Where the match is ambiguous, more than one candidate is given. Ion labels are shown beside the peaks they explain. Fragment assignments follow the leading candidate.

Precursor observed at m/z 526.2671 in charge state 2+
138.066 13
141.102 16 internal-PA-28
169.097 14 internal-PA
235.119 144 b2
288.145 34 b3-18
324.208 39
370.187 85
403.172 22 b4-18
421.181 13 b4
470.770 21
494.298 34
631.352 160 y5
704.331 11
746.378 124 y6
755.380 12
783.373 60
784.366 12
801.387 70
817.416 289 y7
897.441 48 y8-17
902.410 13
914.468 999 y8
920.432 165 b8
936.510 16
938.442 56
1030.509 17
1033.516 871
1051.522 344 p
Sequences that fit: {"HPADNRTQI": 0.99}
PTMs: none; Elemental formula: C43H70N16O15; Theoretical neutral mass: 1050.5207 Da; Error: -1.0 ppm; Share of listed intensity explained: 64%; Species: Homo sapiens; Measured neutral mass: 1050.520 Da; Order not shown by the fragments: N5-Q8

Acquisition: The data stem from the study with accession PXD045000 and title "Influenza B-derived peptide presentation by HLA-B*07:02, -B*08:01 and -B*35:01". Sample: Homo sapiens. The sample: strain: C1R.B*07:02; material: B-lymphoblastoid cells; genotype: transfected with HLA-B*07:02; treatment: uninfected; extract: HLA class I peptides immunopurified with W6/32 antibody; fraction: pool 6. Take into account that no protease digestion was applied to these peptides. These spectra were measured on Q Exactive.